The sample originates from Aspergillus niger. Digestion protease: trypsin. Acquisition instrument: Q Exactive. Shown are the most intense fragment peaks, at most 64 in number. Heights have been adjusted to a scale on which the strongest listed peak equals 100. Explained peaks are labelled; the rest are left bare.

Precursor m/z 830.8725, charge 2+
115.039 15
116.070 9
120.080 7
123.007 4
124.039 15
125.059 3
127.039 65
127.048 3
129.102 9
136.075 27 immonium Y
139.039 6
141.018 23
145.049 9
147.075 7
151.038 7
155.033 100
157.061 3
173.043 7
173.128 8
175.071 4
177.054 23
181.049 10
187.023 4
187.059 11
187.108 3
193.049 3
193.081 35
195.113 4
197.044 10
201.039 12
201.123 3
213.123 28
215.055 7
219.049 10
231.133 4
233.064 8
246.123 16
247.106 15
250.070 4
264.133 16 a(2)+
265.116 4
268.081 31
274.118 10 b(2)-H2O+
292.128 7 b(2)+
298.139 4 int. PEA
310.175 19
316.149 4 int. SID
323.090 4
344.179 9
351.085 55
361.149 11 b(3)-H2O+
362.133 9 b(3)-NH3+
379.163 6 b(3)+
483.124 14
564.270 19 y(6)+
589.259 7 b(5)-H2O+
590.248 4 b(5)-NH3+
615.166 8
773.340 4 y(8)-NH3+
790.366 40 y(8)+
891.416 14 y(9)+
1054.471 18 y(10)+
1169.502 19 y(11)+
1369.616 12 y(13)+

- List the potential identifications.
    QYSIDYTPEASSGSR (0.99)